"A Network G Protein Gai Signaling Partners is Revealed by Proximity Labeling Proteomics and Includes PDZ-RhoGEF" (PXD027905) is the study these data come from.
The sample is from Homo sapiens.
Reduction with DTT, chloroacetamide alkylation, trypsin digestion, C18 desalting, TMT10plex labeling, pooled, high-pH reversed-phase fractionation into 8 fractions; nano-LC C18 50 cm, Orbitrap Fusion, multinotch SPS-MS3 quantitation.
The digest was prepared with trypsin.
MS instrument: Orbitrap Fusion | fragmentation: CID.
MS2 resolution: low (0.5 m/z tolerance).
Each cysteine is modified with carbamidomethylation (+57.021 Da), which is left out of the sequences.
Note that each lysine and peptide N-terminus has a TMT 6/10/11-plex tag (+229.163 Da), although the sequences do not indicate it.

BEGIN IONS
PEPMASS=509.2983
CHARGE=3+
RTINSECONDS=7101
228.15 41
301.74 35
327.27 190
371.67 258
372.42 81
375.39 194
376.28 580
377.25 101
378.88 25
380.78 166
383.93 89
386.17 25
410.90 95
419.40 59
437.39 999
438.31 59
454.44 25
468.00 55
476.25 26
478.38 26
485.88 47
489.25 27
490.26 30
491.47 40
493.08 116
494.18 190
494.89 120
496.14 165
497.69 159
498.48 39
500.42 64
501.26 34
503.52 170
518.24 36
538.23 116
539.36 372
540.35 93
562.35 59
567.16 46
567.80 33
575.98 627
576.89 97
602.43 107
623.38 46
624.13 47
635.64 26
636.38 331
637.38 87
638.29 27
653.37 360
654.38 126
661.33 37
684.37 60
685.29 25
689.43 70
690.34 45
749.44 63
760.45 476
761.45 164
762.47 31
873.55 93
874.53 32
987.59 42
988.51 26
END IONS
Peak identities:
376.28: y1 +K
539.36: y2 +Y
653.37: y3 +N
327.27: y3(2+)
383.93: y4(2+) +L
419.40: y5(2+) +A
489.25: b2 +QM
602.43: b3 +L
689.43: b4 +S
760.45: b5 +A
380.78: b5(2+)
873.55: b6 +L
437.39: b6(2+)
987.59: b7 +N
494.18: b7(2+)
575.98: b8(2+) +Y
636.38: y3-17
749.44: y4-17
371.67: b5-18(2+)
503.52: parent-18(3+)
377.25: y1 13C
540.35: y2 13C
637.38: y3-17 13C
654.38: y3 13C
761.45: b5 13C
874.53: b6 13C
988.51: b7 13C
Putative peptide: QMLSALNYK
Confidence in the match: 0.99
Modified residues: only the fixed ones | Chemical formula: C63[13C]8H118N14[15N]2O18S | Calculated monoisotopic mass: 1524.8740 Da | Precursor mass error: -0.6 ppm | Backbone bonds with an ion: 7 of 8 | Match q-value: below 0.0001 | Neutral mass: 1524.873 Da | Stretches of unproven order: Q1-M2